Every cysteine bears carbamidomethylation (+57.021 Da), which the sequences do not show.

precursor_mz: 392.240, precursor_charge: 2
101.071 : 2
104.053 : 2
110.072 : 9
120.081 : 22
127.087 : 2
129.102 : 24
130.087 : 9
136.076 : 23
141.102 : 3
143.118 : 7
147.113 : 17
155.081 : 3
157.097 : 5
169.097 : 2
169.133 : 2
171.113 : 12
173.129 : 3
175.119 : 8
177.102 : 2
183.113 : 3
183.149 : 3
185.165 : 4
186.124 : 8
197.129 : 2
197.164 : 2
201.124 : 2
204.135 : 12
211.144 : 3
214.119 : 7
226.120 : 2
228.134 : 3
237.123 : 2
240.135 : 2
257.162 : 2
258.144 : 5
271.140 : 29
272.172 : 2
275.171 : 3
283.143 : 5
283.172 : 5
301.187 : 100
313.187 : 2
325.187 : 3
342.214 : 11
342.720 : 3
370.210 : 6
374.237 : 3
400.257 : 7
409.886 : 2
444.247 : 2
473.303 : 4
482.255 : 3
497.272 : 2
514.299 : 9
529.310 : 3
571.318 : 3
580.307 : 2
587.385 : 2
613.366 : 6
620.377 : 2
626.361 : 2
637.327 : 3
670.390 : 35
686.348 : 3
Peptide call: IGVNVPGK (0.99)
Molecular formula: C35H62N10O10; Share of listed intensity explained: 63%; Measured neutral mass: 782.465 Da; Order taken from the database: none
Assigned peaks:
mz,ion
301.187,y_3
670.390,y_7
271.140,int. GVN
129.102,y_1-H2O
147.113,y_1
204.135,y_2
171.113,b_2
130.087,y_1-NH3
514.299,y_5
186.124,y_2-H2O
400.257,y_4
143.118,a_2
214.119,int. VN
613.366,y_6
370.210,int. GVNV
157.097,int. GV
155.081,int. PG
497.272,y_5-NH3
197.129,int. VP
169.133,int. VP-CO
313.187,int. VNV
127.087,int. PG-CO

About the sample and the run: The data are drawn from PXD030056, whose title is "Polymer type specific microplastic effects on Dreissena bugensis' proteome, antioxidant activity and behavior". Organism of origin: Dreissena rostriformis bugensis. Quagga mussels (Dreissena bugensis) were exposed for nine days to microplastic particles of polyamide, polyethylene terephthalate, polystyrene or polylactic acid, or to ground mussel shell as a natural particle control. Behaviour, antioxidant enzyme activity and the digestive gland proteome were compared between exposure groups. The sample: material: digestive gland. The sample was digested using trypsin. Tandem mass spectra were obtained on Q Exactive HF-X.